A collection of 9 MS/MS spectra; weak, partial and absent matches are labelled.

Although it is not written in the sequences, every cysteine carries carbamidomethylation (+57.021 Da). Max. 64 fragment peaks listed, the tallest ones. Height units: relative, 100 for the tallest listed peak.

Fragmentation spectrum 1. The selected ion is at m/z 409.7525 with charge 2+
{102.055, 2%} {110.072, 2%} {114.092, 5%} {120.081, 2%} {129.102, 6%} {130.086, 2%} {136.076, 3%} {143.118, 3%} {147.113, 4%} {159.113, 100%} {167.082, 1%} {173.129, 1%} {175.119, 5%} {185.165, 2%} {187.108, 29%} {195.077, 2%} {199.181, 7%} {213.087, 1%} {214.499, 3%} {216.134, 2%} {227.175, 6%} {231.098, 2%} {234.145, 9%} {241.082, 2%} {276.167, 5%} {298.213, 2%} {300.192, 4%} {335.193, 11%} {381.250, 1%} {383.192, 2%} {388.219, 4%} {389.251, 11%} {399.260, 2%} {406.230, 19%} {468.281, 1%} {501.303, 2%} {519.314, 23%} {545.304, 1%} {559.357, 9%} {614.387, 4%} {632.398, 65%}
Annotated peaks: 129.10 (y1-H2O); 130.09 (y1-NH3); 147.11 (y1); 159.11 (a2); 187.11 (b2); 199.18 (internal-LL-CO); 216.13 (y2-H2O); 227.18 (internal-LL); 234.15 (y2); 298.21 (internal-LLA); 300.19 (b3); 335.19 (y3); 388.22 (y4-H2O); 399.26 (internal-LLAT); 406.23 (y4); 501.30 (y5-H2O); 519.31 (y5); 614.39 (y6-H2O); 632.40 (y6)
Leading candidate: SVLLATSK
Match probability: 0.95
Formula: C36H67N9O12
Observed mass: 817.490 Da

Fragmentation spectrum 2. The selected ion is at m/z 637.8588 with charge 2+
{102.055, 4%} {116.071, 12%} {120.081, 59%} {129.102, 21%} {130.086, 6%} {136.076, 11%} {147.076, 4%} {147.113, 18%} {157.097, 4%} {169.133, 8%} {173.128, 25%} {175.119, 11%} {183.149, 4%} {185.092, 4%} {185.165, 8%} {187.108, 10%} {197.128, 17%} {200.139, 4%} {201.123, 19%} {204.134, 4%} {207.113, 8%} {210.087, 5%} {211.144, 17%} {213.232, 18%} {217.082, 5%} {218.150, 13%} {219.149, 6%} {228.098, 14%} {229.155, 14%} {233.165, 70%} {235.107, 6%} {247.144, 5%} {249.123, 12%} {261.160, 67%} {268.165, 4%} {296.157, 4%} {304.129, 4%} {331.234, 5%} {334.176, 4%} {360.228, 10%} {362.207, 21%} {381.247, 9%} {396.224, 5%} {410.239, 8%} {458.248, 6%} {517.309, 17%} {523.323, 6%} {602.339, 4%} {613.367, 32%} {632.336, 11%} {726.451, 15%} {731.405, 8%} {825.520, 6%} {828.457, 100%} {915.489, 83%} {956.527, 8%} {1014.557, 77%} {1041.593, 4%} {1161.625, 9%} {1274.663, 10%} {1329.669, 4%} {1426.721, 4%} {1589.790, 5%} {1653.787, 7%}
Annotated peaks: no ion series assigned
Leading candidate: none found
Observed mass: 1273.703 Da

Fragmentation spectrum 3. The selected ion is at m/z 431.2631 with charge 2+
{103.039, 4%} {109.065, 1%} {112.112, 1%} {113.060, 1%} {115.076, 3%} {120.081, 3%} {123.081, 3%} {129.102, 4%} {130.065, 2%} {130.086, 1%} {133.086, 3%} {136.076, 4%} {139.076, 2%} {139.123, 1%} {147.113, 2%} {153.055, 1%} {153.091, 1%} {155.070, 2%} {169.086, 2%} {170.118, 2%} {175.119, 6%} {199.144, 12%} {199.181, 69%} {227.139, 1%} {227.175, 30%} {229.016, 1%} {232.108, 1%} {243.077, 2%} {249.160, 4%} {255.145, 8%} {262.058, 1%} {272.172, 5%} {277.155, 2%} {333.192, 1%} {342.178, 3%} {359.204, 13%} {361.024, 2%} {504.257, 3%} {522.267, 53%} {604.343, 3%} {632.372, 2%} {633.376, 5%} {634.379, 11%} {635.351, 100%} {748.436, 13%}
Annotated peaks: 136.08 (imm. Y); 175.12 (y1); 199.18 (a2); 227.18 (b2); 249.16 (internal-IY-CO); 255.15 (y2-NH3); 272.17 (y2); 277.16 (internal-IY); 342.18 (y3-NH3); 359.20 (y3); 504.26 (y4-H2O); 522.27 (y4); 635.35 (y5); 748.44 (y6)
Leading candidate: LLIYSPR
Match probability: 0.50
Other possibilities: LLLYSPR - 0.50
I/L variants: identical fragment masses.
Observed mass: 860.512 Da

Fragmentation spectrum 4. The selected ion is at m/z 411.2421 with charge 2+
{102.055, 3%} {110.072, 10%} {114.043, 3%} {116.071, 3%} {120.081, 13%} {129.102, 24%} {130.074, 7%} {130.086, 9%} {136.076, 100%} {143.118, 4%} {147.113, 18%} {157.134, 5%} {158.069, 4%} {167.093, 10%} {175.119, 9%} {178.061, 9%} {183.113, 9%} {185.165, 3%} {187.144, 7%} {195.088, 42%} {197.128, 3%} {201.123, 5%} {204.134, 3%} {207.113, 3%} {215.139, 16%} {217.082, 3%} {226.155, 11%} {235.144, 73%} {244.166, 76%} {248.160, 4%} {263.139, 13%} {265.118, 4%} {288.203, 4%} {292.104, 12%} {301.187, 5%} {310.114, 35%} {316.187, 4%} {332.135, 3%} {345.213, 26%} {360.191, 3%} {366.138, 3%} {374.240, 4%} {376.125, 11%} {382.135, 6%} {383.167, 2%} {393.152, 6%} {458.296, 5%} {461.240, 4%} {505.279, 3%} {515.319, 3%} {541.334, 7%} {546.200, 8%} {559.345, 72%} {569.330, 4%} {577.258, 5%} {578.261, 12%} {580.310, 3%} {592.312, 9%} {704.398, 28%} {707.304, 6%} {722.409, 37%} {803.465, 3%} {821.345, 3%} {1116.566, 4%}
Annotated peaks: 129.10 (y1-H2O); 130.09 (y1-NH3); 136.08 (imm. Y); 147.11 (y1); 187.14 (internal-TI-CO); 197.13 (internal-TI-H2O); 215.14 (internal-TI); 226.16 (y2-H2O); 235.14 (a2); 244.17 (y2); 263.14 (b2); 265.12 (internal-YT); 316.19 (internal-TIT); 345.21 (y3); 458.30 (y4); 541.33 (y5-H2O); 559.35 (y5); 704.40 (y6-H2O); 722.41 (y6)
Leading candidate: VYTITPK
Match probability: 0.95
Formula: C39H64N8O11
Observed mass: 820.470 Da

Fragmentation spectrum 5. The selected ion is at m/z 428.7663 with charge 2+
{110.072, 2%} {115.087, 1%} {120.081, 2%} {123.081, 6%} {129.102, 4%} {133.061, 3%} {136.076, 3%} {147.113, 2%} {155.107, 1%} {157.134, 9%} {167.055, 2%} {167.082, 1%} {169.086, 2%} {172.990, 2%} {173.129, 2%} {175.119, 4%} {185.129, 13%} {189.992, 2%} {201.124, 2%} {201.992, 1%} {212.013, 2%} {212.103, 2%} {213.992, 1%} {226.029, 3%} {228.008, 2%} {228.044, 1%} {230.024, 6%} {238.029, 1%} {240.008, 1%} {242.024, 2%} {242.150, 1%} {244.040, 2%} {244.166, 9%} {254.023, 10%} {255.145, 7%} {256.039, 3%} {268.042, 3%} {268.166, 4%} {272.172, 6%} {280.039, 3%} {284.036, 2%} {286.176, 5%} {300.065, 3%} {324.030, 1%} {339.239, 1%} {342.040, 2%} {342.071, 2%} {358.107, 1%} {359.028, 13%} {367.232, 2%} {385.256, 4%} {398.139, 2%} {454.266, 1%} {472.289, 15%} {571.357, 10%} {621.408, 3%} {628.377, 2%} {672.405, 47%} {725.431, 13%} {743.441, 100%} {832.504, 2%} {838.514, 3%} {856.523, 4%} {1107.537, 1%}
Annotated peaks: no ion series assigned
Leading candidate: no reliable match
Observed mass: 855.518 Da

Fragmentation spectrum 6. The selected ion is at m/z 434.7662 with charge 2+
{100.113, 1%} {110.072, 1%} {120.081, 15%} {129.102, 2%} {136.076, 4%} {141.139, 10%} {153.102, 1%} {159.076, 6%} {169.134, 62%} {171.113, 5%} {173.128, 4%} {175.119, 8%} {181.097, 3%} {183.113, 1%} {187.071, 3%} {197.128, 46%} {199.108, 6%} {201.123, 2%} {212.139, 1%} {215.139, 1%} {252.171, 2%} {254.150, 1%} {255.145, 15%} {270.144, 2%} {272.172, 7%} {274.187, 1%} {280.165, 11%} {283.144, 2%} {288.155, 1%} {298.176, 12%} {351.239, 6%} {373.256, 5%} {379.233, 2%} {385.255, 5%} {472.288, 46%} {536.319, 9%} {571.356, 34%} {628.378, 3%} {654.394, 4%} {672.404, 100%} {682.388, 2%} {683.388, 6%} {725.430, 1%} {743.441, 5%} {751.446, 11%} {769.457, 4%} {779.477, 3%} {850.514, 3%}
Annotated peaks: no ion series assigned
Leading candidate: unknown
Observed mass: 867.518 Da

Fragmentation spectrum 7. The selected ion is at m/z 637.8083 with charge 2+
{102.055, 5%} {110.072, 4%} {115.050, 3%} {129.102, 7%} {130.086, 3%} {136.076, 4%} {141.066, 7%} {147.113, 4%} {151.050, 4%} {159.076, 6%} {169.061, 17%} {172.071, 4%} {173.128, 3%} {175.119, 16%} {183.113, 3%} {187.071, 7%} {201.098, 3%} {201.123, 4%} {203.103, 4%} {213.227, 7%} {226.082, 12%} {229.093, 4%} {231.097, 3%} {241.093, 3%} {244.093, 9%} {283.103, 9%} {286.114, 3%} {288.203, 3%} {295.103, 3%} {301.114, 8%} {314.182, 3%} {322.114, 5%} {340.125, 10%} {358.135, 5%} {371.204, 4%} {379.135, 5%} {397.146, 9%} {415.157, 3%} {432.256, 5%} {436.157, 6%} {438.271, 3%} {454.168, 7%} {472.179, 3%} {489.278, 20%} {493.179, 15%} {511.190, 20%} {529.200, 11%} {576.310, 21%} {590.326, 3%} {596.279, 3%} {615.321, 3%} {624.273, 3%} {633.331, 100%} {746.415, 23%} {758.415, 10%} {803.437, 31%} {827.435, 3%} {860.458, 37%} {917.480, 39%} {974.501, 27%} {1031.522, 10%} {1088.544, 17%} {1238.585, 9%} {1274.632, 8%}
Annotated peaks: no ion series assigned
Leading candidate: no reliable match
Observed mass: 1273.602 Da

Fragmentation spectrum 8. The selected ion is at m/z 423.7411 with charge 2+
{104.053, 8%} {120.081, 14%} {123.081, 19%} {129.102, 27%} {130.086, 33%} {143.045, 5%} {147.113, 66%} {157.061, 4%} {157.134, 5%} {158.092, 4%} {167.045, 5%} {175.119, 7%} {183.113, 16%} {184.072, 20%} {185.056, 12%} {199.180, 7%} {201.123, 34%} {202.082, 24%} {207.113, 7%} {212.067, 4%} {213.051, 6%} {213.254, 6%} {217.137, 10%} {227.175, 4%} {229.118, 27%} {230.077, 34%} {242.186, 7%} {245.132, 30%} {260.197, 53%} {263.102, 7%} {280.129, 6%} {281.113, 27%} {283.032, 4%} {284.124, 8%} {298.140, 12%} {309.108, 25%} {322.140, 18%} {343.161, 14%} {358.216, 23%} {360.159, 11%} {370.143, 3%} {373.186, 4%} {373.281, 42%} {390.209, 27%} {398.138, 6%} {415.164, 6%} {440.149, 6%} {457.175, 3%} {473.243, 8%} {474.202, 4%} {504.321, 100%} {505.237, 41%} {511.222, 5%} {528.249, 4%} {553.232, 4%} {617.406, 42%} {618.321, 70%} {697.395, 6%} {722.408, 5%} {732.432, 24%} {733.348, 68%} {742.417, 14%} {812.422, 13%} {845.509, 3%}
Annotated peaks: 120.08 (imm. F); 129.10 (y1-H2O); 130.09 (y1-NH3); 147.11 (y1); 202.08 (a2); 212.07 (b2-H2O); 213.05 (b2-NH3); 230.08 (b2); 242.19 (y2-H2O); 260.20 (y2); 360.16 (internal-DFP); 373.28 (y3); 457.18 (b4-NH3); 473.24 (internal-DFPL); 474.20 (b4); 617.41 (y5); 732.43 (y6)
Leading candidate: NDFPLIK
Match probability: 0.80
Other possibilities: something unlisted - 0.20
Observed mass: 845.468 Da

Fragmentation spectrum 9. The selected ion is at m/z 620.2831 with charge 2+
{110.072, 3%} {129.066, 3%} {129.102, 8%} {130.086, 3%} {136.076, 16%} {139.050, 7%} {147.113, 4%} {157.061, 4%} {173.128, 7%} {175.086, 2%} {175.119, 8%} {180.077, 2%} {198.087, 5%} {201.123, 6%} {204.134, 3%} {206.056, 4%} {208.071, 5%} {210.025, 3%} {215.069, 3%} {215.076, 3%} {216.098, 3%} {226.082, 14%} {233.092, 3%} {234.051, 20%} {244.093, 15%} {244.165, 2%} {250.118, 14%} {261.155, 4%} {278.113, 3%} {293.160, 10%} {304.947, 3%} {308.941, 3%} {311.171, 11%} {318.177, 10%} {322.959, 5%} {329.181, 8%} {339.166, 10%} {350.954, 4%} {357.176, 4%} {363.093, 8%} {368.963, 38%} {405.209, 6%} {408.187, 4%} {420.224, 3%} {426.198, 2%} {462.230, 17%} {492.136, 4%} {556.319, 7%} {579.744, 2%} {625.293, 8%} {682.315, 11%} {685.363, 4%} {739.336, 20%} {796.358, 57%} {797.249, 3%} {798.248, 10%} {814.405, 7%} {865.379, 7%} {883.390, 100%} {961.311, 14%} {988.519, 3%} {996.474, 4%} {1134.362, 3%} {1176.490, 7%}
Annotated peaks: 129.10 (y1-H2O); 130.09 (y1-NH3); 147.11 (y1); 261.16 (y2); 318.18 (y3); 405.21 (y4); 462.23 (b4)
Leading candidate: FVSQNDSGSGNK
Match probability: 0.75
Other possibilities: something unlisted - 0.25
Observed mass: 1238.552 Da

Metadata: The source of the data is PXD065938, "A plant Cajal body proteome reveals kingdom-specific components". Organism of origin: Nicotiana benthamiana. Proteolysis: trypsin. Note that fragments of known charge are reported as if singly charged.